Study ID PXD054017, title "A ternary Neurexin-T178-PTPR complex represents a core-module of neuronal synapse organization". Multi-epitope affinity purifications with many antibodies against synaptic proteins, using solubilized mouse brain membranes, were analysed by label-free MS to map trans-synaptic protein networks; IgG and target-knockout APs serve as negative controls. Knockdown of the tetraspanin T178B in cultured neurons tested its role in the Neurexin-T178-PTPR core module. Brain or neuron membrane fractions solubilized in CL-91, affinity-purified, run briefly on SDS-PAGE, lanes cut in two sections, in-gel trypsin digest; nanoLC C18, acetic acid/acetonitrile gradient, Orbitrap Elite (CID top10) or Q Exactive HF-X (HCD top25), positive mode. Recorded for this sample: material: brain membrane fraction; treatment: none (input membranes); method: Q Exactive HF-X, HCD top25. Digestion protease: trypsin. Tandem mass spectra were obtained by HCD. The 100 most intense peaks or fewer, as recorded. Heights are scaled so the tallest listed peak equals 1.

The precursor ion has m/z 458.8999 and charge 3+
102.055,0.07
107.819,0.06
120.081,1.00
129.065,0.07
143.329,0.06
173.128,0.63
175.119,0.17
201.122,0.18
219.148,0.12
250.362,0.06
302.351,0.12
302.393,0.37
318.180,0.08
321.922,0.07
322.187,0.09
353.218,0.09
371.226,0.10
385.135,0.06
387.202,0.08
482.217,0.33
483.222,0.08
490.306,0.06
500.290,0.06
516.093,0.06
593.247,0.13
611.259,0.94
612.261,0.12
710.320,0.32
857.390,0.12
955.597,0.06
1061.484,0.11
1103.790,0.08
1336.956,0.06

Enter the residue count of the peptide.
Residues: 11.

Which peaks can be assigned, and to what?
102.055 (imm E), 120.081 (imm F), 173.128 (a2), 175.119 (y1), 201.122 (b2), 318.180 (int(IGF)), 322.187 (y2), 353.218 (b4-H2O), 371.226 (b4), 482.217 (y3), 483.222 (y3 iso1), 500.290 (b5-H2O), 593.247 (y4-H2O), 611.259 (y4), 612.261 (y4 iso1), 710.320 (y5), 857.390 (y6), 1061.484 (y8)

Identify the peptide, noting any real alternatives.
SIIGFFVEC[Carbamidomethyl]FR
Estimated confidence: 99%
Other possibilities: none in contention

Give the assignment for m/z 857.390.
m/z 857.390: y6, the last 6 residues (FVECFR), charge 1+.

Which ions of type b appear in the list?
b2 and b4.

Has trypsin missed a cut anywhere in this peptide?
No.

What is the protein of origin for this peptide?
A-type potassium channel modulatory protein DPP6 (Dpp6, Q9Z218, Mus musculus), residues 777 to 787; the same sequence is also encoded elsewhere (other genes: 1).